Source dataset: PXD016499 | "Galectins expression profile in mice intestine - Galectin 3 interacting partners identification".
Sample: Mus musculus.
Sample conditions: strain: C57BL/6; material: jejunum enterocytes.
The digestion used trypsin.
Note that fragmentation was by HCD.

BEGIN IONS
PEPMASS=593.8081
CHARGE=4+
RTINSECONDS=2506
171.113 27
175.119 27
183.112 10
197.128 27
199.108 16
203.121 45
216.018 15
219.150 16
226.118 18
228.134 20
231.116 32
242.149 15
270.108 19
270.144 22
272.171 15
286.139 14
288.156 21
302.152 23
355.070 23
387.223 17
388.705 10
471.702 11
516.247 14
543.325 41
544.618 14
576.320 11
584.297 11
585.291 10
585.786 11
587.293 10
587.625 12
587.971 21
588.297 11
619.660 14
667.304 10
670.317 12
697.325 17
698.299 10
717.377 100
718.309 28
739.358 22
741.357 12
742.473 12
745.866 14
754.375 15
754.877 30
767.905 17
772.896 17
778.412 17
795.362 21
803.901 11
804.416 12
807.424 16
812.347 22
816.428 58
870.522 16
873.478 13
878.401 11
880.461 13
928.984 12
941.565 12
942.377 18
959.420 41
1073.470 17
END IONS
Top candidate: MVAVDPGAPTPEEHAQGAITKPR, confident, 99%
Mods: none; Theoretical neutral mass: 2371.1954 Da; Intensity explained: 42%; Cleavages seen: 11 of 22; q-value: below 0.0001; Source protein: Inositol-trisphosphate 3-kinase C (Itpkc, Q7TS72); Order not fixed by the main ion series: M1-V2, V4-D5, P11-A15, Q16-K21
Peak labels:
mz,ion
175.119,y1
203.121,a2
226.118,internal PGA
231.116,b2
242.149,internal GAI
270.108,internal DPG
270.144,internal APT
272.171,y2
286.139,internal AVD
302.152,b3
516.247,b5
544.618,y15^3
619.660,y18^3
670.317,b7
717.377,y13^2
741.357,b8
767.905,y14^2
807.424,y15-H2O^2
816.428,y15^2
870.522,y8
880.461,y17^2
928.984,y18^2